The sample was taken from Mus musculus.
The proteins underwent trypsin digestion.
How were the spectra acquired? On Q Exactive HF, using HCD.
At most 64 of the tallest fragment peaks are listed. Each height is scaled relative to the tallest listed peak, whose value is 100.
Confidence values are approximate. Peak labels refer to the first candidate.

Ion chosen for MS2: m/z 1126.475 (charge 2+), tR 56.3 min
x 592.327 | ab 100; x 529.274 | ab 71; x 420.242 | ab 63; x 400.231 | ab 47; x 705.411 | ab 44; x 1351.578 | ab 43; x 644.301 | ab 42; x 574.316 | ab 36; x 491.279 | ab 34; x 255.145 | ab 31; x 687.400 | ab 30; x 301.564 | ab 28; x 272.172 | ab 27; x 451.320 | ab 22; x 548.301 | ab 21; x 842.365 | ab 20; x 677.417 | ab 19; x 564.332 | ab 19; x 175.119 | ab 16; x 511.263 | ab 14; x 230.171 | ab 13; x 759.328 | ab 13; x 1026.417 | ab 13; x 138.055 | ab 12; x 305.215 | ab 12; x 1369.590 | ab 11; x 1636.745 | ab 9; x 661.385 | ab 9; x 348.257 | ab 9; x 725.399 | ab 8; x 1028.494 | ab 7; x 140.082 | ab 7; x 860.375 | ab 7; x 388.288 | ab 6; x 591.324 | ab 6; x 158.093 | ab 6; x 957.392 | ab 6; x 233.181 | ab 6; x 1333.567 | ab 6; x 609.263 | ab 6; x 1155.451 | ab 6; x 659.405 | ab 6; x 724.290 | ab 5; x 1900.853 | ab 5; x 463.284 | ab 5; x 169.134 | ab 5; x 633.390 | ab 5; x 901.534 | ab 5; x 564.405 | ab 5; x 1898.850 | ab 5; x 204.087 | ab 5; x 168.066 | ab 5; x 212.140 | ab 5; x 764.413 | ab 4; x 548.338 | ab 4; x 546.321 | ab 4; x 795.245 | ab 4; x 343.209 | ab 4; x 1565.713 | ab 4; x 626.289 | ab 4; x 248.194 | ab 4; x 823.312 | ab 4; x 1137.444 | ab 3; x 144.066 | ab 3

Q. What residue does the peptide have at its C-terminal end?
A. Arginine, i.e. R.

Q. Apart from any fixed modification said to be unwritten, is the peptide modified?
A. Yes, modified as follows: a TMTpro tag on the N-terminus, phosphorylation on S8 and phosphorylation on T10.

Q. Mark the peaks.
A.
  175.119 y1 +R
  272.172 y2 +P
  343.209 y3 +A
  400.231 y4 +G
  529.274 y5 +E
  644.301 y6 +D
  759.328 y7 +D
  420.242 b1 +(+304.21)-D
  491.279 b2 +A
  592.327 b3 +T
  705.411 b4 +I
  901.534 b6 +PV
  158.093 y1-NH3
  255.145 y2-NH3
  511.263 y5-H2O
  626.289 y6-H2O
  842.365 y8-H3PO4
  957.392 y9-H3PO4
  574.316 b3-H2O
  687.400 b4-H2O
  463.284 a2
  564.332 a3
  677.417 a4
  305.215 tag ion

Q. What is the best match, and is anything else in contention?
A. (+304.21)-DATIPVES(+79.97)DT(+79.97)DDEGAPR, probability 99%

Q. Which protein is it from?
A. 60S ribosomal export protein NMD3 (Nmd3, Q99L48), residues 461 to 477.

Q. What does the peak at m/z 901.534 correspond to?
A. Identity of m/z 901.534: b6 - the first 6 residues (DATIPV), charge 1+.

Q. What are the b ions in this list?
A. b1, b2, b3, b4 and b6.

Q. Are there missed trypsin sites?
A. None were missed.